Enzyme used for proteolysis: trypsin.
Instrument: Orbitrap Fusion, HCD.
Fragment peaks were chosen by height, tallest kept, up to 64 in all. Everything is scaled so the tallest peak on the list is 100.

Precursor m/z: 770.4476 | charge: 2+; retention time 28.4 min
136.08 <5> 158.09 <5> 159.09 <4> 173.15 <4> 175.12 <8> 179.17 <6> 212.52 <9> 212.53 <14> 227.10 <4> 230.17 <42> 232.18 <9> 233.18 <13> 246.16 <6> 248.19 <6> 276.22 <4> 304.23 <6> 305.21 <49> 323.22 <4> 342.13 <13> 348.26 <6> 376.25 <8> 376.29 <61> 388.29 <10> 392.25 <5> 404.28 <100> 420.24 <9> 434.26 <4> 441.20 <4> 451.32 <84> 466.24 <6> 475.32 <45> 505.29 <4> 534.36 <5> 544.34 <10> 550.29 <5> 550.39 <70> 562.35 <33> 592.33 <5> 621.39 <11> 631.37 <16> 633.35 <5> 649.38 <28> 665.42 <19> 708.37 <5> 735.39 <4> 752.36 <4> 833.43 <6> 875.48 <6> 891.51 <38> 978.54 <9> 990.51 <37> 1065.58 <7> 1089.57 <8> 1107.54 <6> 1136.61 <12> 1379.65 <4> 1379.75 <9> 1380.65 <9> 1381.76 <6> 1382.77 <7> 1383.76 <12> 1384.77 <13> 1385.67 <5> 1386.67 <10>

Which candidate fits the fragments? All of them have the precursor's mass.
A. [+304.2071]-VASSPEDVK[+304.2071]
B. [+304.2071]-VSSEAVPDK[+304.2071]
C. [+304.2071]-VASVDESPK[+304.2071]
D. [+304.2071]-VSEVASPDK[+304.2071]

A. Tally of matched b and y ions: 14 for A, 4 for B, 8 for C and 4 for D.

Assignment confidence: very high
Fragment ions: [(227.10, "internal-PE"), (305.21, "tag ion"), (342.13, "internal-PED"), (376.29, "a1"), (404.28, "b1"), (441.20, "internal-PEDV"), (451.32, "y1"), (475.32, "b2"), (534.36, "a3"), (544.34, "b3-H2O"), (550.39, "y2"), (562.35, "b3"), (621.39, "a4"), (631.37, "b4-H2O"), (649.38, "b4"), (665.42, "y3"), (875.48, "b6"), (891.51, "y5"), (978.54, "y6"), (990.51, "b7"), (1065.58, "y7"), (1089.57, "b8"), (1136.61, "y8")]